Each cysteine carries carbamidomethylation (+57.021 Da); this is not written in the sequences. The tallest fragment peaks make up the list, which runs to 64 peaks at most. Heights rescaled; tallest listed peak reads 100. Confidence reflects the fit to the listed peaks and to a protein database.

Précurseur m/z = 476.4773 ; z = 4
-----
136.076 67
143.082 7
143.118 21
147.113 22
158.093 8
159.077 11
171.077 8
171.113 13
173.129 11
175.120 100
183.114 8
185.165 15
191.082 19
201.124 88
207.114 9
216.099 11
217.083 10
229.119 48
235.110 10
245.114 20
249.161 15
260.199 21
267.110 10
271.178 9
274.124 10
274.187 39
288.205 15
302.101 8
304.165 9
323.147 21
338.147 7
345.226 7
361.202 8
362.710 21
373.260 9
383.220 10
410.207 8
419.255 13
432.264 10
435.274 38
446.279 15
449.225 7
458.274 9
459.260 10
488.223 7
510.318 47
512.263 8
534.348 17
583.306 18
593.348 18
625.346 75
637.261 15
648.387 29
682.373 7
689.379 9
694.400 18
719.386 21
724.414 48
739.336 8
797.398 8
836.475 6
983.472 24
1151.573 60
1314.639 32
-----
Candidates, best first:
1. HANPCGIAVGEDVAEAHR (0.99)
Modified residues: only the fixed ones
Formula: C78H123N27O27S
Error: -0.1 ppm
From protein: Bifunctional purine biosynthesis protein PurH (purH, A0ABY3Z526)
Position in protein: 288-305
Taxon: Streptomyces rimosus
Stretches of unproven order: H1-N3, P4-G6, I7-V9, G10-E11, A16-H17
Explained peaks: 175.120 -> y1, 983.472 -> y9, 323.147 -> b3, 583.306 -> y5, 637.261 -> b6, 383.220 -> y3, 158.093 -> y1-NH3, 512.263 -> y4, 797.398 -> y7, 682.373 -> y6

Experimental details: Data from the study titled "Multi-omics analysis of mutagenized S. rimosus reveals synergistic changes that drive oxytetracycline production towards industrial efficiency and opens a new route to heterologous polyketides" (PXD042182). organism=Streptomyces rimosus subsp. rimosus. Sample conditions: material: cells. Peptides were generated by digestion with trypsin. Data acquired on Q Exactive HF. Fragments with a clear isotope pattern were recalculated as singly charged ions.